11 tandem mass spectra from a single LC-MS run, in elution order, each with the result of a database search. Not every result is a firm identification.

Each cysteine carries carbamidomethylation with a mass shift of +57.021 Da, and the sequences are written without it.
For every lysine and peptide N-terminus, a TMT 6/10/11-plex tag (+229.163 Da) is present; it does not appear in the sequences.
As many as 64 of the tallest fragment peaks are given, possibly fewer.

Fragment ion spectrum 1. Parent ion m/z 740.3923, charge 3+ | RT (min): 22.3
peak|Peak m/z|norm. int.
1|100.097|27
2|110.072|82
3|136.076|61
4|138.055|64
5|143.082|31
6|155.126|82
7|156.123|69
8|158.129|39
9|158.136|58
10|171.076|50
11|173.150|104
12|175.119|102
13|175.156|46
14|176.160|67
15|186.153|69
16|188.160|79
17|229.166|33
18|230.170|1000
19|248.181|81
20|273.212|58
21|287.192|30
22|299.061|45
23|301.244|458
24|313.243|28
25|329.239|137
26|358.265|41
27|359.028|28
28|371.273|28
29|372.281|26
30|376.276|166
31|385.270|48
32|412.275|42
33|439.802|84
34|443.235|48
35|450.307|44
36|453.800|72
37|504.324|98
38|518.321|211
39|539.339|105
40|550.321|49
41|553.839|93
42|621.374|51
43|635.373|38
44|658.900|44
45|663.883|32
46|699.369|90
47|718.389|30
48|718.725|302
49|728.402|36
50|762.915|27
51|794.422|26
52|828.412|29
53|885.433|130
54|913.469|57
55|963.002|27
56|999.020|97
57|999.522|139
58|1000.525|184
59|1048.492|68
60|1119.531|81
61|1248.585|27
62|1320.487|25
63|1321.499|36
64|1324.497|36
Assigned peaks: 110.072 [immonium H]; 136.076 [immonium Y]; 230.170 [tag ion]; 301.244 [a(1)]; 329.239 [b(1)]; 358.265 [y(1)-H2O]; 376.276 [y(1)]; 412.275 [b(2)-CH4SO]; 539.339 [y(2)]; 550.321 [b(5)++]; 699.369 [y(3)]; 718.725 [p-CH4SO+++]; 828.412 [y(4)]; 885.433 [y(5)]; 1048.492 [y(6)]; 1119.531 [y(7)]; 1248.585 [y(8)]
ID: VM(+15.99)KHEAYGECYK via the M+1 peak
Probability: 90%
Alternative assignments: VMKH(+15.99)EAYGECYK via the M+1 peak, 10%
Too few site-determining ions to place the modification firmly.
Organism: Homo sapiens
Residues the ladder does not order: M2-H4

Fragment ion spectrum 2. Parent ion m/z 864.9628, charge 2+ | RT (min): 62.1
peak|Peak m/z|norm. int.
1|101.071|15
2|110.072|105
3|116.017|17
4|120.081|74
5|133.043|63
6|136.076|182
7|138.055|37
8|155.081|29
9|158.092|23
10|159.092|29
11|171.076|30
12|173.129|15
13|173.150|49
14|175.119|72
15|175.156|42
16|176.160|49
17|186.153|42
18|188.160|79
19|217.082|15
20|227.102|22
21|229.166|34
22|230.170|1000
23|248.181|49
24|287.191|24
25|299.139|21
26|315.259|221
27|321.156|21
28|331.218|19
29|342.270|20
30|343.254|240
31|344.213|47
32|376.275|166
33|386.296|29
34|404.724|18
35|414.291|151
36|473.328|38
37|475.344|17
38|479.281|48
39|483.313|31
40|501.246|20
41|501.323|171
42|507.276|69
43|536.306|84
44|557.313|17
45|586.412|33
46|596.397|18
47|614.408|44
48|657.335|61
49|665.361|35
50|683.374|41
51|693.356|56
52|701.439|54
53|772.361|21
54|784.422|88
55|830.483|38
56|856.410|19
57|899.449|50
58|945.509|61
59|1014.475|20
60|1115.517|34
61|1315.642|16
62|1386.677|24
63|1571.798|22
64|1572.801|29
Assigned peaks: 120.081 [immonium F]; 133.043 [immonium C(cam)]; 230.170 [tag ion]; 315.259 [a(1)]; 343.254 [b(1)]; 376.275 [y(1)]; 386.296 [a(2)]; 414.291 [b(2)]; 473.328 [a(3)]; 483.313 [b(3)-H2O]; 501.323 [b(3)]; 536.306 [y(2)]; 586.412 [a(4)]; 596.397 [b(4)-H2O]; 614.408 [b(4)]; 665.361 [y(3)-H2O]; 683.374 [y(3)]; 784.422 [y(4)]; 830.483 [b(6)]; 899.449 [y(5)]; 945.509 [b(7)]; 1014.475 [y(6)]; 1115.517 [y(7)]; 1315.642 [y(9)]; 1386.677 [y(10)]
ID: IASITDDTFCK
Probability: 99%
Alternative assignments: none
Organism: Homo sapiens
Peptide ends: one end was not made by the enzyme
Residues the ladder does not order: none

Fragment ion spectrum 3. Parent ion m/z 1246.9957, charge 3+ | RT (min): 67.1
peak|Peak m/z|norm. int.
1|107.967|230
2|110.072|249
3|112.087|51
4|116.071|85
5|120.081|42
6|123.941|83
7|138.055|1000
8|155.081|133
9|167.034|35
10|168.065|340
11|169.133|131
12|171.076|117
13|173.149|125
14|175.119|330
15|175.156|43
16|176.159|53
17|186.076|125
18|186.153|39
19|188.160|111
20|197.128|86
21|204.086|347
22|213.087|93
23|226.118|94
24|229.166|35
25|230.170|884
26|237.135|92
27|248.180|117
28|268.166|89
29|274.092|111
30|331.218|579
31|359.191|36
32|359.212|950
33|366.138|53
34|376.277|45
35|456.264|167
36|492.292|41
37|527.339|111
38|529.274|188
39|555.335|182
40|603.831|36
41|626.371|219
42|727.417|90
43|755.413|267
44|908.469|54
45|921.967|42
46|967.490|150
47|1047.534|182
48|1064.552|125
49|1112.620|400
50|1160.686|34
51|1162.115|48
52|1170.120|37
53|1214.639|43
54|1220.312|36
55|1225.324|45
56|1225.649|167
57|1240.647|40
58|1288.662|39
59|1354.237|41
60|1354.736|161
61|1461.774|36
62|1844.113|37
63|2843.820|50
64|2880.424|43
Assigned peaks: 110.072 [immonium H]; 112.087 [immonium R-NH3]; 169.133 [int. PV-CO]; 175.119 [y(1)]; 197.128 [int. PV]; 213.087 [int. PD]; 226.118 [int. QP]; 230.170 [tag ion]; 237.135 [int. VH]; 268.166 [int. PVA]; 331.218 [a(1)]; 359.212 [b(1)]; 456.264 [b(2)]; 527.339 [a(3)]; 529.274 [y(4)]; 555.335 [b(3)]; 626.371 [b(4)]; 727.417 [a(5)]; 755.413 [b(5)]; 967.490 [b(7)]; 1047.534 [y(9)-NH3]; 1064.552 [y(9)]; 1112.620 [y(20)++]; 1170.120 [y(21)++]; 1225.324 [p-CH4SO+++]; 1225.649 [p-CH4SO+++ isotope]; 1240.647 [p-H2O+++]; 1288.662 [y(11)-NH3]; 1461.774 [b(26)-NH3++]
ID: EPVAEPDIM(+15.99)ATN(+0.98)GVVHVITNVLQPPANRPQER via the M+1 peak
Probability: 50%
Alternative assignments: EPVAEPDIM(+15.99)ATNGVVHVITNVLQPPANRPQER via the M+2 peak, 30%; EPVAEP(+15.99)DIMATNGVVHVITNVLQPPANRPQER via the M+2 peak, 5%
Organism: Homo sapiens

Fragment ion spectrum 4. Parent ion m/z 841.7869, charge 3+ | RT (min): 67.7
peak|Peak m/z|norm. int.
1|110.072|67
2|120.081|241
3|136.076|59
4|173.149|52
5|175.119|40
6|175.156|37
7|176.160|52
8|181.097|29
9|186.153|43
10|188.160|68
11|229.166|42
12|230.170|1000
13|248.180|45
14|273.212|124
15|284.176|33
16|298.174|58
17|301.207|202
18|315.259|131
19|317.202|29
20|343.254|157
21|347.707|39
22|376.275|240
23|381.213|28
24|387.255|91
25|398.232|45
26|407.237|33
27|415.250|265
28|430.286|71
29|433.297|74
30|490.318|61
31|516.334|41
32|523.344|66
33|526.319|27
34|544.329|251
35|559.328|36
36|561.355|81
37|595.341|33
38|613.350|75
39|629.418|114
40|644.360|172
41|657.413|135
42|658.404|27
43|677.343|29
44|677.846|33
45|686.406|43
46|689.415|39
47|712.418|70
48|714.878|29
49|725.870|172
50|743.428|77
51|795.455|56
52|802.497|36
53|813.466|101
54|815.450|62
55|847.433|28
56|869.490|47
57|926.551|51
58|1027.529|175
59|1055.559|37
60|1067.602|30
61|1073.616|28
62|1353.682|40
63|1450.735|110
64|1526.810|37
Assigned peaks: 120.081 [immonium F]; 230.170 [tag ion]; 273.212 [a(1)]; 298.174 [int. PTV]; 301.207 [b(1)]; 376.275 [y(1)]; 387.255 [a(2)]; 415.250 [b(2)]; 490.318 [y(2)]; 544.329 [y(3)-NH3]; 561.355 [y(3)]; 595.341 [b(4)-H2O]; 613.350 [b(4)]; 677.343 [y(10)++]; 677.846 [y(10)++ isotope]; 689.415 [y(4)]; 712.418 [b(5)]; 725.870 [y(11)++]; 795.455 [b(6)-H2O]; 802.497 [y(5)]; 813.466 [b(6)]; 847.433 [y(13)-NH3++]; 926.551 [b(7)]; 1073.616 [b(8)]; 1353.682 [y(10)]; 1450.735 [y(11)]
ID: ANPTVTLFPPSSEELQANK with a sodium ion in place of a proton (+21.982 Da); the site is not settled
Probability: 90%
Alternative assignments: none

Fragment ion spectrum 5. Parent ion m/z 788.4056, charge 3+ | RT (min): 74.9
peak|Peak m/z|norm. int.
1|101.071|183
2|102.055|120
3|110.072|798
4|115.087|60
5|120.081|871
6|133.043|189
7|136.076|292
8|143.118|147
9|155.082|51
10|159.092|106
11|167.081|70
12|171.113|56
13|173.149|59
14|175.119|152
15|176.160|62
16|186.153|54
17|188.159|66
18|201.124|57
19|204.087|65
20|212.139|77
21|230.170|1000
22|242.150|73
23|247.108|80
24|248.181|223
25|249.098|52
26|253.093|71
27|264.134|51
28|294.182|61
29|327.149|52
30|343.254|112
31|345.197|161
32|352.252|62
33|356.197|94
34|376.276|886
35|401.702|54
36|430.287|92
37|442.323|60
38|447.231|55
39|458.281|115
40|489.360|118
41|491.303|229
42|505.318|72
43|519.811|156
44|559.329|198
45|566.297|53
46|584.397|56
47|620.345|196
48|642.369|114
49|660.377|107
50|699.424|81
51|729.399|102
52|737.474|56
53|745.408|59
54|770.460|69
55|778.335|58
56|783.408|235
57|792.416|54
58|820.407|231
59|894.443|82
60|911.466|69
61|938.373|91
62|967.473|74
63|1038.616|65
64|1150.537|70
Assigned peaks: 101.071 [immonium Q]; 102.055 [immonium E]; 120.081 [immonium F]; 133.043 [immonium C(cam)]; 136.076 [immonium Y]; 143.118 [int. LG-CO]; 171.113 [int. LG]; 201.124 [int. SL]; 230.170 [tag ion]; 242.150 [int. IQ]; 345.197 [b(1)]; 376.276 [y(1)]; 430.287 [a(2)]; 447.231 [y(5)-H2O++]; 458.281 [b(2)]; 491.303 [y(2)]; 559.329 [b(3)]; 620.345 [y(3)]; 642.369 [b(4)-H2O]; 660.377 [b(4)]; 783.408 [y(4)]; 792.416 [a(5)]; 820.407 [b(5)]; 894.443 [y(5)-NH3]; 911.466 [y(5)]; 967.473 [b(6)]; 1150.537 [b(9)-H2O]
ID: DITTCFGGSLGIQYEDK via the M+1 peak
Probability: 99%
Alternative assignments: none
Organism: Homo sapiens
Residues the ladder does not order: G7-I12

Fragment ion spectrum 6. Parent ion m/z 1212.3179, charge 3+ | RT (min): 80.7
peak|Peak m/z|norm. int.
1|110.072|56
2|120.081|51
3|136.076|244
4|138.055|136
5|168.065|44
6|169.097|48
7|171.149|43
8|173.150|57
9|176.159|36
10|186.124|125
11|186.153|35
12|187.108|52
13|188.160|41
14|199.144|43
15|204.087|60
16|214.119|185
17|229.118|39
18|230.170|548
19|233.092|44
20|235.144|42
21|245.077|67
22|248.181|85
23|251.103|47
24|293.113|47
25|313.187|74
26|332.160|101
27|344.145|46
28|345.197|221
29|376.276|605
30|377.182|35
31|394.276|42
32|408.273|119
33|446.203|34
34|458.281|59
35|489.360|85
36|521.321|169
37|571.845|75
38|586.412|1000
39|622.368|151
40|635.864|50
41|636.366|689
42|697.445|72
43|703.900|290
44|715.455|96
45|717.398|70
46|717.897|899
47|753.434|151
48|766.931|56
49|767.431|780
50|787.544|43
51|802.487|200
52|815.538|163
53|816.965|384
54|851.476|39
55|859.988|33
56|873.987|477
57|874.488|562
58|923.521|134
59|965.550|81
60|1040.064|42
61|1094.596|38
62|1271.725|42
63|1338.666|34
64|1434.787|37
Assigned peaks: 136.076 [immonium Y]; 169.097 [int. SV-H2O]; 171.149 [int. VV-CO]; 186.124 [int. VN-CO]; 187.108 [int. SV]; 199.144 [int. VV]; 214.119 [int. VN]; 229.118 [int. VE]; 230.170 [tag ion]; 233.092 [int. YS-H2O]; 245.077 [int. ED]; 251.103 [int. YS]; 293.113 [int. EY]; 313.187 [int. VVN]; 344.145 [int. VED]; 345.197 [b(1)]; 376.276 [y(1)]; 377.182 [int. NVY]; 408.273 [b(3)++]; 458.281 [b(2)]; 489.360 [y(2)]; 521.321 [b(5)++]; 571.845 [b(6)++]; 586.412 [y(3)]; 636.366 [b(7)++]; 697.445 [y(4)-H2O]; 715.455 [y(4)]; 717.897 [b(8)++]; 767.431 [b(9)++]; 787.544 [a(3)]; 802.487 [y(5)]; 815.538 [b(3)]; 816.965 [b(10)++]; 873.987 [b(11)++]; 874.488 [b(11)++ isotope]; 923.521 [b(12)++]; 965.550 [y(6)]; 1040.064 [b(14)-NH3++]; 1094.596 [y(7)]; 1271.725 [b(7)]; 1338.666 [y(9)]; 1434.787 [b(8)]
ID: DLKPETEYVVNVYSVVEDEYSEPLK via the M+3 peak
Probability: 99%
Alternative assignments: none
Organism: Homo sapiens
Residues the ladder does not order: P4-E5, Y13-V16, E17-D18

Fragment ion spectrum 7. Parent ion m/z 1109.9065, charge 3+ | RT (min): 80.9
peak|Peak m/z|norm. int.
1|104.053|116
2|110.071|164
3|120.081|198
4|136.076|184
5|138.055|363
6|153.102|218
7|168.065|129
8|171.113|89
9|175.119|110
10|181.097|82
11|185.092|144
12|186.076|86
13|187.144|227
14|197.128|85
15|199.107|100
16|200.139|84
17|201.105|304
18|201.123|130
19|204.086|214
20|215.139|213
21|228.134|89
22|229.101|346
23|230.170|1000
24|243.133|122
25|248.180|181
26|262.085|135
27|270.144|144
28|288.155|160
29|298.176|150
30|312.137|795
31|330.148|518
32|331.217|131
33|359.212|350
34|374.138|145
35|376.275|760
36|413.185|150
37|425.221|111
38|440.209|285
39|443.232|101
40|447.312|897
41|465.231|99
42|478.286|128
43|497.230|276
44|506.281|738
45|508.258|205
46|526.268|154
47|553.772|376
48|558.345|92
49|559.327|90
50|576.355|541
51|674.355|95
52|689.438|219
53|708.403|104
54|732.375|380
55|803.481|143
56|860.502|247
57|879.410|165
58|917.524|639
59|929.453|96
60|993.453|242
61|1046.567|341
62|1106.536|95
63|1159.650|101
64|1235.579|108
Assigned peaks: 104.053 [immonium M]; 120.081 [immonium F]; 171.113 [int. TP-CO]; 181.097 [int. TP-H2O]; 187.144 [int. TL-CO]; 197.128 [int. TL-H2O]; 199.107 [int. TP]; 200.139 [int. NL-CO]; 201.105 [int. PM-CO]; 201.123 [int. VT]; 215.139 [int. TL]; 228.134 [int. NL]; 229.101 [int. PM]; 230.170 [tag ion]; 243.133 [int. LE]; 262.085 [int. M(+15.99)N]; 270.144 [int. SVT-H2O]; 288.155 [int. SVT]; 298.176 [int. VTP]; 312.137 [int. TPM-H2O]; 330.148 [int. TPM]; 331.217 [a(1)]; 359.212 [b(1)]; 374.138 [int. PEM(+15.99)]; 376.275 [y(1)]; 443.232 [int. PMTL]; 447.312 [y(2)]; 478.286 [a(2)]; 506.281 [b(2)]; 558.345 [y(3)-H2O]; 559.327 [y(3)-NH3]; 576.355 [y(3)]; 689.438 [y(4)]; 732.375 [b(4)]; 803.481 [y(5)]; 860.502 [y(6)]; 879.410 [b(5)]; 917.524 [y(7)]; 929.453 [b(6)-CH4SO]; 993.453 [b(6)]; 1046.567 [y(8)]; 1106.536 [b(7)]; 1159.650 [y(9)]; 1235.579 [b(8)]
ID: EFPEM(+15.99)NLESVTPMTLTTLEGGNLEAK via the M+2 peak
Probability: 99%
Alternative assignments: none
Organism: Homo sapiens
Residues the ladder does not order: P3-E4, S9-T17

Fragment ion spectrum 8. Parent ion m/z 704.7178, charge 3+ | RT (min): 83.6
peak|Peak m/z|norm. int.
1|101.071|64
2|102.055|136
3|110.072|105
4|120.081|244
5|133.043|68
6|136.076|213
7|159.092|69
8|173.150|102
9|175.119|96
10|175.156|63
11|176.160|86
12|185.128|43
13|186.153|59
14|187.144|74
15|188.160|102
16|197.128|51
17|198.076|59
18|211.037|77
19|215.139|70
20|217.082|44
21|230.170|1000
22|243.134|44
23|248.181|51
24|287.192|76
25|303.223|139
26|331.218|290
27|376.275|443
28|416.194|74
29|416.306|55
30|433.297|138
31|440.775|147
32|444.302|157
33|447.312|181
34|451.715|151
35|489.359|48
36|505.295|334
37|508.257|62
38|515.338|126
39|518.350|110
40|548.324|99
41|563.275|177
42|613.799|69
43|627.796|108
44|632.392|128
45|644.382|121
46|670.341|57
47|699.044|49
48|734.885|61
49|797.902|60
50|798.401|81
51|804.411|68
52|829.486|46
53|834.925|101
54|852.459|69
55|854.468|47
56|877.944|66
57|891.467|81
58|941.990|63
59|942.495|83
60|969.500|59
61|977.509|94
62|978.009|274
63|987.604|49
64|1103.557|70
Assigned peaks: 102.055 [immonium E]; 133.043 [immonium C(cam)]; 230.170 [tag ion]; 303.223 [a(1)]; 331.218 [b(1)]; 376.275 [y(1)]; 416.306 [a(2)]; 444.302 [b(2)]; 447.312 [y(2)]; 505.295 [y(7)++]; 515.338 [b(3)]; 518.350 [y(3)]; 632.392 [y(4)]; 644.382 [b(4)]; 699.044 [p-NH3+++]; 734.885 [y(11)++]; 804.411 [b(5)]; 834.925 [y(13)++]; 891.467 [y(14)++]; 1103.557 [b(8)]
ID: TIAECLADELINAAK + a sodium ion in place of a proton (+21.982 Da) (site open)
Probability: 90%
Alternative assignments: none
Organism: Homo sapiens

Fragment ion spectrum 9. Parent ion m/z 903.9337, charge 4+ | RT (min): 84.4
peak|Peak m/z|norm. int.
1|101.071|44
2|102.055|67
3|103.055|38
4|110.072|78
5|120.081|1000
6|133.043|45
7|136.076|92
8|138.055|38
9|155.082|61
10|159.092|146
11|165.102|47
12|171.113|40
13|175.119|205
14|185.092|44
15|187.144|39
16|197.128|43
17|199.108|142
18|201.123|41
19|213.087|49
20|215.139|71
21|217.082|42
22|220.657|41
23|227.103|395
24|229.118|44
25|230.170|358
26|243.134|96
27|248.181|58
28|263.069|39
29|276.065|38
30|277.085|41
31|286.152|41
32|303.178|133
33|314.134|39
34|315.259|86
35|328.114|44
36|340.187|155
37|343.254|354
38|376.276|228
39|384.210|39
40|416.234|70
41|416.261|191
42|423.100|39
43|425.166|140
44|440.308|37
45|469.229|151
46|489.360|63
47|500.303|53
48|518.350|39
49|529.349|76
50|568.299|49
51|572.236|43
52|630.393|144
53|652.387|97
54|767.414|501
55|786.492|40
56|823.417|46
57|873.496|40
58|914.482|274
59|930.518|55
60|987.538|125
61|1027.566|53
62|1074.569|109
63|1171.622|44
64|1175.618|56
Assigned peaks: 101.071 [immonium Q]; 102.055 [immonium E]; 120.081 [immonium F]; 133.043 [immonium C(cam)]; 159.092 [immonium W]; 171.113 [int. LG]; 175.119 [y(1)]; 185.092 [int. SP]; 187.144 [int. TI-CO]; 197.128 [int. TI-H2O]; 199.108 [int. PE-CO]; 201.123 [int. EV-CO]; 213.087 [int. PD]; 215.139 [int. TI]; 227.103 [int. PE]; 229.118 [int. EV]; 230.170 [tag ion]; 243.134 [int. EL]; 263.069 [int. DM(+15.99)]; 276.065 [int. CD]; 277.085 [int. M(+15.99)E]; 286.152 [y(2)-NH3]; 303.178 [y(2)]; 314.134 [int. SPE]; 315.259 [a(1)]; 328.114 [int. PDD]; 340.187 [int. PEL]; 343.254 [b(1)]; 416.261 [y(3)]; 423.100 [int. CDM(+15.99)]; 425.166 [int. PPDD]; 440.308 [b(2)]; 469.229 [int. PELE]; 529.349 [y(4)]; 568.299 [int. PELEV]; 572.236 [int. PPDDF]; 630.393 [y(5)]; 652.387 [b(4)]; 767.414 [b(5)]; 873.496 [y(7)]; 914.482 [b(6)]; 930.518 [y(8)]; 987.538 [y(9)]; 1027.566 [b(7)]; 1074.569 [y(10)]; 1171.622 [b(9)]; 1175.618 [y(11)]
ID: LPPDDFLGSPELEVFCDM(+15.99)ETSGGGWTIIQR via the M+1 peak
Probability: 80%
Alternative assignments: LPPDDFLGSP(+15.99)ELEVFCDMETSGGGWTIIQR via the M+1 peak, 15%
Too few site-determining ions to place the modification firmly.
Organism: Homo sapiens

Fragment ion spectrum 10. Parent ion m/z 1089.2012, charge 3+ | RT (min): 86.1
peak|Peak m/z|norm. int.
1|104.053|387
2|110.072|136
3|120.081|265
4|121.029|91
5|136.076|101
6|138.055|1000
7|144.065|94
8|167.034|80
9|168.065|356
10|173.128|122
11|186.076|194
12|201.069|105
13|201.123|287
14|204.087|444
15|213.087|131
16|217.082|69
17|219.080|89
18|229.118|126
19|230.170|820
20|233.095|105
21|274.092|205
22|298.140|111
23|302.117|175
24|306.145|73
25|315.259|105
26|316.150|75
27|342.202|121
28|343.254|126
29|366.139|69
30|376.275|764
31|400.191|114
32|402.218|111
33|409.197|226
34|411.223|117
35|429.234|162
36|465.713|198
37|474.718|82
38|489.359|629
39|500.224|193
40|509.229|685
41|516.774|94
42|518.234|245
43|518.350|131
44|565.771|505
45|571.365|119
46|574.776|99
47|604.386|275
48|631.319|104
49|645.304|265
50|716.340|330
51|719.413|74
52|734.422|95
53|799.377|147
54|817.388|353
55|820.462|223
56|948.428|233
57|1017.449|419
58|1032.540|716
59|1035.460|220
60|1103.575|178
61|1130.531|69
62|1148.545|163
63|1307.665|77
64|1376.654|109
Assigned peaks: 104.053 [immonium M]; 120.081 [immonium F]; 173.128 [int. SI-CO]; 201.069 [int. MS-H2O]; 201.123 [int. SI]; 213.087 [int. PD]; 217.082 [int. DT]; 219.080 [int. MS]; 229.118 [int. LD]; 230.170 [tag ion]; 233.095 [int. TM]; 298.140 [int. DIS-H2O]; 306.145 [int. TGF]; 316.150 [int. DIS]; 342.202 [int. ILD]; 376.275 [y(1)]; 402.218 [b(2)]; 429.234 [int. SILD]; 489.359 [y(2)]; 516.774 [y(7)++]; 604.386 [y(3)]; 645.304 [b(4)]; 716.340 [b(5)]; 719.413 [y(4)]; 799.377 [b(6)-H2O]; 817.388 [b(6)]; 820.462 [y(5)]; 948.428 [b(7)]; 1017.449 [b(8)-H2O]; 1032.540 [y(7)]; 1035.460 [b(8)]; 1103.575 [y(8)]; 1130.531 [b(9)-H2O]; 1148.545 [b(9)]; 1307.665 [y(10)]; 1376.654 [b(11)]
ID: GDQDATMSILDISM(+15.99)MTGFAPDTDDLK via the M+3 peak
Probability: 45%
Alternative assignments: GDQDATMSILDISMM(+15.99)TGFAPDTDDLK via the M+3 peak, 40%
Too few site-determining ions to place the modification firmly.
Organism: Homo sapiens

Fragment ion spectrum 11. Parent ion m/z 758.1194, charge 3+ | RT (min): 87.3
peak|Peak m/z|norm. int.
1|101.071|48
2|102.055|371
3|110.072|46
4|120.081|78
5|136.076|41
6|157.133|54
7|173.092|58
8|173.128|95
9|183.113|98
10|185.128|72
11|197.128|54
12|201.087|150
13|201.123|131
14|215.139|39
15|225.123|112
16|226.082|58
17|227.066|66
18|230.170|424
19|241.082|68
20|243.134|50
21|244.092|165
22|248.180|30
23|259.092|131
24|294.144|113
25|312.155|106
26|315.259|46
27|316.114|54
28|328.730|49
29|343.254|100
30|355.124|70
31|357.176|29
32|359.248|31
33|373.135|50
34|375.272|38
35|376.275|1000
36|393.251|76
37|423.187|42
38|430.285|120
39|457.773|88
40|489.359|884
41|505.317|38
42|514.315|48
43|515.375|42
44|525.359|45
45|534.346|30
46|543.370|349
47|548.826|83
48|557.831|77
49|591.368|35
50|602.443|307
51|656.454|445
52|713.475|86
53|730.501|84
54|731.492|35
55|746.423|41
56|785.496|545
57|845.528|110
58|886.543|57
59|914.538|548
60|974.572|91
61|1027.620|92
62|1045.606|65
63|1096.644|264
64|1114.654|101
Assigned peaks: 101.071 [immonium Q]; 102.055 [immonium E]; 157.133 [int. LA-CO]; 173.092 [int. AE-CO]; 173.128 [int. SL-CO]; 183.113 [int. SL-H2O]; 185.128 [int. LA]; 201.087 [int. AE]; 201.123 [int. SL]; 215.139 [int. LE-CO]; 225.123 [int. LE-H2O]; 230.170 [tag ion]; 241.082 [int. EE-H2O]; 243.134 [int. LE]; 244.092 [int. N(+0.98)Q]; 259.092 [int. EE]; 315.259 [a(1)]; 316.114 [int. AEN(+0.98)]; 343.254 [b(1)]; 355.124 [int. EN(+0.98)Q-H2O]; 357.176 [int. N(+0.98)QL]; 359.248 [y(1)-NH3]; 373.135 [int. EN(+0.98)Q]; 376.275 [y(1)]; 430.285 [b(2)]; 489.359 [y(2)]; 515.375 [a(3)]; 525.359 [b(3)-H2O]; 543.370 [b(3)]; 602.443 [y(3)]; 656.454 [b(4)]; 713.475 [y(4)-NH3]; 730.501 [y(4)]; 785.496 [b(5)]; 845.528 [y(5)]; 886.543 [a(6)]; 914.538 [b(6)]; 974.572 [y(6)]; 1027.620 [b(7)]; 1045.606 [y(7)]; 1096.644 [b(8)-H2O]; 1114.654 [b(8)]
ID: LSLLEELSLAEN(+0.98)QLLK
Probability: 95%
Alternative assignments: LSLLEELSLAENQ(+0.98)LLK, 5%
Too few site-determining ions to place the modification firmly.
Organism: Homo sapiens
Residues the ladder does not order: none

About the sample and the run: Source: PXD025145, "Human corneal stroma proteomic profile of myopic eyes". Biological source: Homo sapiens. Lenticule stroma pooled, SDT lysis, FASP trypsin digestion, TMT labelling (6 channels), high-pH reversed-phase fractionation; nano-LC C18, Q Exactive positive mode, data-dependent top-10 HCD. Sample conditions: run type: fraction series; material: corneal stroma tissue (surgical lenticule); clinical group: myopia; tmt channels: low myopia (3 pools) and high myopia (3 pools); fraction: fraction 8. Digestion of the proteins employed trypsin. Acquisition: HCD on Q Exactive.